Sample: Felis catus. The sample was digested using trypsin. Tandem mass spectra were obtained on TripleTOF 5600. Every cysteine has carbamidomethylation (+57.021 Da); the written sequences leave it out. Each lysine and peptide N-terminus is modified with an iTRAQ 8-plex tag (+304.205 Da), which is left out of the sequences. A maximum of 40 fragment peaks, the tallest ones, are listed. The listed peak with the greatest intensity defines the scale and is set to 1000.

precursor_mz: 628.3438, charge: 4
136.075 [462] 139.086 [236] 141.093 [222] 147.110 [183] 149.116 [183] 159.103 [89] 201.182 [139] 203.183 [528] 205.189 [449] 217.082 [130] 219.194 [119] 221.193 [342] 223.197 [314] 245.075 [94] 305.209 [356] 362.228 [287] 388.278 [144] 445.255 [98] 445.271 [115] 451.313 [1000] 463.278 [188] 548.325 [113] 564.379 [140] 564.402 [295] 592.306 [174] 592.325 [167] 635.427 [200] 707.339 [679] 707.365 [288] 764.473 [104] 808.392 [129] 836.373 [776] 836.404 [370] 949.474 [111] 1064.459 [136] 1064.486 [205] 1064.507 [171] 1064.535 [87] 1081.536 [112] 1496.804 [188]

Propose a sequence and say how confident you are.
GTEDELDKYSEALK
P(correct): 0.99

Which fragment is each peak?
136.075 Y immonium; 217.082 internal SE; 245.075 internal ED; 305.209 cleaved tag; 362.228 b1; 445.271 b2-H2O; 451.313 y1; 463.278 b2; 564.402 y2; 592.325 b3; 635.427 y3; 707.339 b4; 764.473 y4; 808.392 a5; 836.404 b5; 949.474 b6; 1064.507 b7; 1496.804 b8

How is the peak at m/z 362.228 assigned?
m/z: 362.228 | Ion: b1 | Description: the first residue (G), charge 1+

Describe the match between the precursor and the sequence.
With a calculated m/z of 628.3493, the error comes to -8.7 ppm.

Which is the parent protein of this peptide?
Tropomyosin 1 (TPM1, A0ABI7YWB5), residues 94 to 107; number of other genes with the same peptide: 1.